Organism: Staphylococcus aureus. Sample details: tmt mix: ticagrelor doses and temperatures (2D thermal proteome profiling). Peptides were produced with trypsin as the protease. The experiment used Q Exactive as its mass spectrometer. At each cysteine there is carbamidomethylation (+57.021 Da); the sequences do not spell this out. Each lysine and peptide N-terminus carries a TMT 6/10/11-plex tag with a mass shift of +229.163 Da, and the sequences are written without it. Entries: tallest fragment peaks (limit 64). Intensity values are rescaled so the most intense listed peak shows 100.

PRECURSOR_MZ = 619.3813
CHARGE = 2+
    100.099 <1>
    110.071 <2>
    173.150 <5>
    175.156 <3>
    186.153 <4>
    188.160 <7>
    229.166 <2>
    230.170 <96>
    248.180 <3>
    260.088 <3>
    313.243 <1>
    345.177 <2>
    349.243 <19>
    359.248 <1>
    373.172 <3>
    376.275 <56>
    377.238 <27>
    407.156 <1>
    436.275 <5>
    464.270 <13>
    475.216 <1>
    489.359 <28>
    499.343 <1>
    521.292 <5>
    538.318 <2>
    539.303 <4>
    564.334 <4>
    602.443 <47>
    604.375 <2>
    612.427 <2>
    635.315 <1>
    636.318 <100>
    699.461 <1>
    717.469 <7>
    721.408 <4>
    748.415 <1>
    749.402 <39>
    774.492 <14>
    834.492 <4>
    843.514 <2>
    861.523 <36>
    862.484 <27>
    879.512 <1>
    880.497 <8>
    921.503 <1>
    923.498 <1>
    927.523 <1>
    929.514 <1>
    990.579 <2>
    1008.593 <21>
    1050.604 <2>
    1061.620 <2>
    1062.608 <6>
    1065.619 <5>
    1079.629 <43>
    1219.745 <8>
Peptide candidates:
#1 FSGDIIK | good, 95%
PTMs: only the fixed ones; Theoretical neutral mass: 1236.7484 Da; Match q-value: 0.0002; Observed mass: 1236.748 Da
Interpreted peaks: b4 = 636.318, cleaved tag = 230.170, y1 = 376.275, y3 = 602.443, b5 = 749.402, y6 = 861.523, y2 = 489.359, b1 = 377.238, b6 = 862.484, a1 = 349.243, y5 = 774.492, b2 = 464.270, y4 = 717.469, b3 = 521.292, a2 = 436.275, a6 = 834.492, a5 = 721.408, int SGDI = 373.172, int SGD = 260.088, y6-H2O = 843.514, y1-NH3 = 359.248, y4-H2O = 699.461